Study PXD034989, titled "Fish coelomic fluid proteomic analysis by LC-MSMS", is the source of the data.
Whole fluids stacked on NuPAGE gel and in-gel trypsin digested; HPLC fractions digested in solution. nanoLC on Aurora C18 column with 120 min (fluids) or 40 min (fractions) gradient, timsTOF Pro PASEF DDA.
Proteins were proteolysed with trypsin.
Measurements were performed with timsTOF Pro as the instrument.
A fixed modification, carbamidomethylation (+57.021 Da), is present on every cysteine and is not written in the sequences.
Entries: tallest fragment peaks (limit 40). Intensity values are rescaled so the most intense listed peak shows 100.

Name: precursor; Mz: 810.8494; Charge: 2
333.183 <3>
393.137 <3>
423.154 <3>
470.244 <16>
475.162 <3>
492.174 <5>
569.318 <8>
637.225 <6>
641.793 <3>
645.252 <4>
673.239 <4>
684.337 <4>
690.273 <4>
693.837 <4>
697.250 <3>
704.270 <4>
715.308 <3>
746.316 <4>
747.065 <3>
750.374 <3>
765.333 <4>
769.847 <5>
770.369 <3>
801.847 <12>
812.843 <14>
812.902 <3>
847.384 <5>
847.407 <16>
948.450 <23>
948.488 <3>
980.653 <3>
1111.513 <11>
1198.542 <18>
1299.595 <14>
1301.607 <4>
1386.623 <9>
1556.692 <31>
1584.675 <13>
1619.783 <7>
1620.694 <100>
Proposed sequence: M(ox)SSTSYTYDVHTGR
Match probability: 0.99
PTMs: oxidation on M1 | Precursor error: -2.7 ppm | Bonds covered: 10 of 13 | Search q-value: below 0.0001 | Precursor neutral mass: 1619.684 Da | Order taken from the database: M1-S2, T12-R14
Marked peaks:
  333.183 y3
  470.244 y4
  569.318 y5
  684.337 y6
  847.407 y7
  948.450 y8
  1111.513 y9
  1198.542 y10
  1299.595 y11
  1386.623 y12
  423.154 b4
  673.239 b6
  641.793 y11-NH3^2+
  492.174 b5-H2O
  645.252 a6
  801.847 precursor-H2O^2+
  1620.694 precursor